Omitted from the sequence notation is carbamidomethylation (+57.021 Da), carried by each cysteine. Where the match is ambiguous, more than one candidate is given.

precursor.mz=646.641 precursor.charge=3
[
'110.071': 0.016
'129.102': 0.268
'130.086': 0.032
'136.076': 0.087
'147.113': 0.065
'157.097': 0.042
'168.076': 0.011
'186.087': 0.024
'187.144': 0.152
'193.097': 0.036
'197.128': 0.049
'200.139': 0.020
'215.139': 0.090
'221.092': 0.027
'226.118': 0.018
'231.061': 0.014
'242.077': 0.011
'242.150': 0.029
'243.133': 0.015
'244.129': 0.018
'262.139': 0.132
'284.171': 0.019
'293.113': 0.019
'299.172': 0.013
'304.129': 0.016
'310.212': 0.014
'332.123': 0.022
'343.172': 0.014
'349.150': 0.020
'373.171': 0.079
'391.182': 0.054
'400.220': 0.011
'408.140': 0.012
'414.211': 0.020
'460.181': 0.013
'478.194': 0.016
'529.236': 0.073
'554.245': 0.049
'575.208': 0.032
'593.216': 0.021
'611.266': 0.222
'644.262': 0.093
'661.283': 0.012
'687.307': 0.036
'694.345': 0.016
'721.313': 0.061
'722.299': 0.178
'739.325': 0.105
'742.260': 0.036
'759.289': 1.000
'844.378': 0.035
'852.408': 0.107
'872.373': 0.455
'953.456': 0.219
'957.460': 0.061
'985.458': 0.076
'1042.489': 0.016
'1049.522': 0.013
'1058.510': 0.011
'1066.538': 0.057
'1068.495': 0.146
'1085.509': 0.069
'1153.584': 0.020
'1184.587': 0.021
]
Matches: {"RGEADDDIITIQGYEDK": "99%"}
PTMs: none
Formula: C81H128N22O33
Monoisotopic mass: 1936.9014 Da
Matched intensity: 90%
Bonds covered: 14 of 16
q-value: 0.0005
Precursor neutral mass: 1936.901 Da
Annotated peaks:
y1-H2O	129.10
y1-NH3	130.09
imm Y	136.08
y1	147.11
QG internal	186.09
IT-CO internal	187.14
GY-CO internal	193.10
IT-H2O internal	197.13
IT internal	215.14
GY internal	221.09
DD internal	231.06
IQ internal	242.15
y2-H2O	244.13
y2	262.14
YE internal	293.11
IQG internal	299.17
b3	343.17
QGY internal	349.15
y3-H2O	373.17
y3	391.18
TIQG internal	400.22
YED internal	408.14
b4	414.21
QGYE internal	478.19
b5	529.24
y4	554.25
y5	611.27
b6	644.26
y6-H2O	721.31
y6-NH3	722.30
y6	739.33
b7-NH3	742.26
b7	759.29
a8	844.38
y7	852.41
b8	872.37
y8	953.46
a9	957.46
b9	985.46
y9-NH3	1049.52
y9	1066.54
b10-H2O	1068.50

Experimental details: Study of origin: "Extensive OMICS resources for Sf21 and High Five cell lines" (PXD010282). Species listed for the study: Spodoptera frugiperda and Trichoplusia ni. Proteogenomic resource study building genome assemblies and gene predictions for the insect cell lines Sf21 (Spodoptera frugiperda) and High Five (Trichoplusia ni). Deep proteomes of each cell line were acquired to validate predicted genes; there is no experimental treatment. Sample details: strain: Sf21; material: cells; extract: tryptic peptides, high pH reversed-phase prefractionated; method: MaxQuant Andromeda peak list, HCD FTMS. Protein cleavage by trypsin. The peak lists were processed by MaxQuant, which moves fragments of known charge to their 1+ m/z.